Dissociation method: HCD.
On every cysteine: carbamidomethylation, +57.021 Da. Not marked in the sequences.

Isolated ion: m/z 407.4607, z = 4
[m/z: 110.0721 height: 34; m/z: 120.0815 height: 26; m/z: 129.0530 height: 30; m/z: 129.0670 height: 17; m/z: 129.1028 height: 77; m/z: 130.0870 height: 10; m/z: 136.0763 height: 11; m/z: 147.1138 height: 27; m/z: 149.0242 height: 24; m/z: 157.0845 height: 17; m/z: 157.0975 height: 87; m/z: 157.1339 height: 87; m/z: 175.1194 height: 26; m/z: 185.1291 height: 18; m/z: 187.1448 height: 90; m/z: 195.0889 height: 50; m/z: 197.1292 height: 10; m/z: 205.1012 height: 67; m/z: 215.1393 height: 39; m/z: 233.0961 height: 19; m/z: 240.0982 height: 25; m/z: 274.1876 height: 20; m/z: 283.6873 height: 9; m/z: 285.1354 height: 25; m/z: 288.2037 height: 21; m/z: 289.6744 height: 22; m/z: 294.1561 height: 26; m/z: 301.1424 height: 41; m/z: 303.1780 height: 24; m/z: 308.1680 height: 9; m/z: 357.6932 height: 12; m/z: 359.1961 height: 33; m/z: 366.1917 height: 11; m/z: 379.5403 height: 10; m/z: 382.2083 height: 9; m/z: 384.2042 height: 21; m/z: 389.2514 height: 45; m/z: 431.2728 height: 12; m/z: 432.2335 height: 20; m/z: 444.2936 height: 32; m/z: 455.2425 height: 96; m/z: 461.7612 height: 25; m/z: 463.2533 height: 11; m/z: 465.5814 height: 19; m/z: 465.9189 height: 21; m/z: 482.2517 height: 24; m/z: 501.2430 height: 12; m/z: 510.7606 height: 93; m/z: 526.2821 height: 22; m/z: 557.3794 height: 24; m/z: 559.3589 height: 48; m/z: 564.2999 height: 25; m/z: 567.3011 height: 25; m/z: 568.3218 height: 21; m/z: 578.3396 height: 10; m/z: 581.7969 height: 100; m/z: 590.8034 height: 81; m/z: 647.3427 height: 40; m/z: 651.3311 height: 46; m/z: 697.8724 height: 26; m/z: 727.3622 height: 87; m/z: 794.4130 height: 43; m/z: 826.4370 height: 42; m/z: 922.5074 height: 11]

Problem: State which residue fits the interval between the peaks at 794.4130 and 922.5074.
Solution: The difference is 128.0944, which corresponds to lysine (K), residue mass 128.0950.

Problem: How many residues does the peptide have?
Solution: 13 residues.

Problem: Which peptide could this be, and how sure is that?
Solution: {"TMTLEEKSEFKQR": "secure, 99%"}

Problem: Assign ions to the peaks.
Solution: 120.0815 = immonium F; 175.1194 = y1; 205.1012 = a2; 233.0961 = b2; 289.6744 = y4^2; 303.1780 = y2; 431.2728 = y3; 461.7612 = y7^2; 465.5814 = y11^3; 465.9189 = y11^3 iso1; 526.2821 = y8^2; 578.3396 = y4; 581.7969 = y9-H2O^2; 590.8034 = y9^2; 647.3427 = y10^2; 697.8724 = y11^2; 794.4130 = y6; 922.5074 = y7

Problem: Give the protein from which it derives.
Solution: Neuronal-specific septin-3 (SEPTIN3, Q9UH03), residues 211 to 223.

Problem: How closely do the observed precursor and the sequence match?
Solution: Theoretical m/z = 407.4594, thus error = +3.3 ppm.

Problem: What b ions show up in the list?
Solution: b2.